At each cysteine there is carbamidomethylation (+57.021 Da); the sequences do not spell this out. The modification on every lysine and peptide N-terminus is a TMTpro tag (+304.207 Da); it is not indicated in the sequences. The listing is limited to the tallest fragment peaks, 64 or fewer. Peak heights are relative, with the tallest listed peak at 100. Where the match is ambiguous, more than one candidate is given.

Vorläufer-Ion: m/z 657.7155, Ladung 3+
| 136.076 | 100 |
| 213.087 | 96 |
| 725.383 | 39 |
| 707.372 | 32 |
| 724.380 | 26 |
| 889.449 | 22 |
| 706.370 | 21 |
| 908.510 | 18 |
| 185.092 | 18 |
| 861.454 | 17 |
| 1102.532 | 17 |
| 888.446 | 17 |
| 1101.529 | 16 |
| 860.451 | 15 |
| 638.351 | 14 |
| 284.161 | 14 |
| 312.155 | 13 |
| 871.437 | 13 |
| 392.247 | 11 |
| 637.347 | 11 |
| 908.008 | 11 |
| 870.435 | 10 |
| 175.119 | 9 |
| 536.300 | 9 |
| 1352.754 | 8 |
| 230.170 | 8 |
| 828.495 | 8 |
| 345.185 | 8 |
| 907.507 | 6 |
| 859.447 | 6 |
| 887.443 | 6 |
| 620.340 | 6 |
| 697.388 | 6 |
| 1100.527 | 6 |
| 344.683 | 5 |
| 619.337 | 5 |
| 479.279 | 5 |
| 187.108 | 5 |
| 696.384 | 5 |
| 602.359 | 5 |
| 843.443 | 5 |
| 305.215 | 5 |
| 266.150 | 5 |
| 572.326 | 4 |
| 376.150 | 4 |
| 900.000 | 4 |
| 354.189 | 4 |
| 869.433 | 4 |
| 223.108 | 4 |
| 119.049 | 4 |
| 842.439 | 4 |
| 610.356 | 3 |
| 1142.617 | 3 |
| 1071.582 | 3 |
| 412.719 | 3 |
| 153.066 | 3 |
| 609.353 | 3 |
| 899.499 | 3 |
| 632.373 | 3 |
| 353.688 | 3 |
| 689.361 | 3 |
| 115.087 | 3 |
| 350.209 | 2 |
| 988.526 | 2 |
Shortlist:
* SARPLAGGEPVSLGSLR: 0.90
Error: +0.7 ppm
Bonds covered: 7 of 16
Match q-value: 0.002
Protein: Glutathione peroxidase 1 (GPX1, P07203)
Taxon: Homo sapiens
Residues whose order the peaks leave open: A2-R3, P4-L5, G7-E9, P10-V11, S12-L16
Fragment ions: 175.12 y1, 305.22 intact tag, 350.21 b4-NH3^2, 392.25 b1, 572.33 b9^2, 602.36 b3-NH3, 632.37 y6, 828.50 y8, 1071.58 y11, 1142.62 y12, 1352.75 y14

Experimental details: Species: Homo sapiens. Digestion was done with trypsin. Spectra from Orbitrap Exploris 480, fragmentation method HCD.